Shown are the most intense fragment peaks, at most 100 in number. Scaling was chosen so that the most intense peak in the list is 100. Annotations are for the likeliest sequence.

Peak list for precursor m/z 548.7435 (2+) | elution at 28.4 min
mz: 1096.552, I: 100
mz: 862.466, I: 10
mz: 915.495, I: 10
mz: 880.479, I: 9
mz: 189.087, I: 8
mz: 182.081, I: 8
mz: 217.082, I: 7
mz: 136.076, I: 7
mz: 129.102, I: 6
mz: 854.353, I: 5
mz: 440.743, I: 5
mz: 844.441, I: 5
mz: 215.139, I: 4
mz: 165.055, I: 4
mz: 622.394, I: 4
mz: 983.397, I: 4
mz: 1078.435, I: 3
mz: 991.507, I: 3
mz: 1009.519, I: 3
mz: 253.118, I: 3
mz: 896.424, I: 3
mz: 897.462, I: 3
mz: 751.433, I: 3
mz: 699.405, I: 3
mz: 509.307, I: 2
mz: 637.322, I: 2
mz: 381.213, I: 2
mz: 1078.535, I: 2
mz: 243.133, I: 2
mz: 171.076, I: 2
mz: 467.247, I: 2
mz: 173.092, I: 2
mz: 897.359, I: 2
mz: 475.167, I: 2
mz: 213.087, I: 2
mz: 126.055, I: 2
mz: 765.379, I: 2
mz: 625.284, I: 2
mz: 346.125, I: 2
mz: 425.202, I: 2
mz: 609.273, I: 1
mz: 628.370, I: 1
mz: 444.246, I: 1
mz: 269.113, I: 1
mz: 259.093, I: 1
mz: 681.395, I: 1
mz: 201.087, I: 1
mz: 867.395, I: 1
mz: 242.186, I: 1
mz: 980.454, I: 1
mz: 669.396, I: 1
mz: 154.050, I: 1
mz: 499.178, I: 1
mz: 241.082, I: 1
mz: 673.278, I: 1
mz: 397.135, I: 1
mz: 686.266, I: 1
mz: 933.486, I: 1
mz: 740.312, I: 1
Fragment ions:
182.081: y1 +Y
425.202: y3 +KD
625.284: y5 +AE
740.312: y6 +D
854.353: y7 +N
983.397: y8 +E
243.133: b2 +IE
269.113: y4-NH3++
215.139: a2
136.076: imm Y
Candidate: IENDAEKDY
Probability correct: 0.90
Modifications: none
Calculated monoisotopic mass: 1095.4720 Da
Precursor mass error: +0.4 ppm
Backbone bonds with an ion: 6 of 8
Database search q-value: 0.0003
Source protein: Harmonin (USH1C, Q9Y6N9)
Residues: 17-25
Organism: Homo sapiens
Measured neutral mass: 1095.472 Da
Probably mixed in: SEEELKKAY, 2+, precursor 548.78. Ions: b2 217.082, y2 253.118, b3 346.125, y3 381.213, b4 475.167, y4 509.307, y5 622.394, y6 751.433, b7 844.441, y7 880.479, y8 1009.519

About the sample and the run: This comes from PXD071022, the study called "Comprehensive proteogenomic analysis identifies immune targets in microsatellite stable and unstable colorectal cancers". The sample analysed here came from Homo sapiens. Experimental condition: material: primary tumor tissue (sigmoid colon); clinical group: colon adenocarcinoma; extract: HLA class I peptides (W6/32 immunoprecipitation). The peptides were not produced by a protease digestion step. Instrument for these spectra: Orbitrap Ascend.